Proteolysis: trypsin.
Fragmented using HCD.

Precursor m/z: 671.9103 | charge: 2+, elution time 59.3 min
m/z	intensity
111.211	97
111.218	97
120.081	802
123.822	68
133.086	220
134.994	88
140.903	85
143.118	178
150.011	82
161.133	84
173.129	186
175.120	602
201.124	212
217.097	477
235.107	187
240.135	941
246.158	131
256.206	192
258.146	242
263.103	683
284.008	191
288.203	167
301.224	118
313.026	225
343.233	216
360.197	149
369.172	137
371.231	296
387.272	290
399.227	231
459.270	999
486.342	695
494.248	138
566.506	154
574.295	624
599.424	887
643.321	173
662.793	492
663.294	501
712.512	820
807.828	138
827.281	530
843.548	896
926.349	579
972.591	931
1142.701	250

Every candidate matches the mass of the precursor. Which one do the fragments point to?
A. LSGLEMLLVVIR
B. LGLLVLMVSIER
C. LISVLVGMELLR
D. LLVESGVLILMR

(A)
Match counts for b and y ions: 12 for A, 1 for B, 2 for C and 1 for D.

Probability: 0.99
Peak identities: y1 = 175.120, y2 = 288.203, y3 = 387.272, y4 = 486.342, y5 = 599.424, y6 = 712.512, y7 = 843.548, y8 = 972.591, y10 = 1142.701, b2 = 201.124, b3 = 258.146, b4 = 371.231, b3-H2O = 240.135, a2 = 173.129, a4 = 343.233